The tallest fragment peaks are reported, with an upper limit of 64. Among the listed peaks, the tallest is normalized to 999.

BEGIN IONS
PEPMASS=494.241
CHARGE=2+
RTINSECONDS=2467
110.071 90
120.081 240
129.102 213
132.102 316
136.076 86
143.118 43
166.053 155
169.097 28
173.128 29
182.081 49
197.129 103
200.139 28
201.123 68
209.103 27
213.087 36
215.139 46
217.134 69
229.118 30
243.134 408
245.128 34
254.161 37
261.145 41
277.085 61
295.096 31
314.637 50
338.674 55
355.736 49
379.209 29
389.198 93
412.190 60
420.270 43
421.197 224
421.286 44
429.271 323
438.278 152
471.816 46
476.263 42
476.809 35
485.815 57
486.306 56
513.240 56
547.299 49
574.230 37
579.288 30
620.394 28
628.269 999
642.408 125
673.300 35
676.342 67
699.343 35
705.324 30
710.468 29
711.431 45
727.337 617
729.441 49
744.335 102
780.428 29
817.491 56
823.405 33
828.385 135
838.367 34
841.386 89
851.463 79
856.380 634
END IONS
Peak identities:
132.102 y1
201.123 int(VE-CO)
229.118 int(VE)
243.134 y2-H2O
254.161 b2
261.145 y2
314.637 b6²⁺
513.240 b5
628.269 b6
699.343 a7
727.337 b7
828.385 a8
838.367 b8-H2O
856.380 b8
Proposed sequence: RPSGDDVEL, 0.99
PTMs: none
Molecular formula: C40H66N12O17
Intensity explained: 49%
Bond coverage: 5 of 8
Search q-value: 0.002
Protein: (E3-independent) E2 ubiquitin-conjugating enzyme (UBE2O, Q9C0C9)
Taxon: Homo sapiens
Residues the ladder does not order: R1-P2, S3-D5

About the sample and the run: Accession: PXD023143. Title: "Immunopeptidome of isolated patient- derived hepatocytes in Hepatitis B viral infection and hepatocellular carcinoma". The sample was sourced from Homo sapiens. Experimental condition: extract: HLA-I bound peptides (immunoprecipitation). Digestion protocol: none (no protease). Spectra were acquired by HCD fragmentation; the instrument was Orbitrap Fusion Lumos.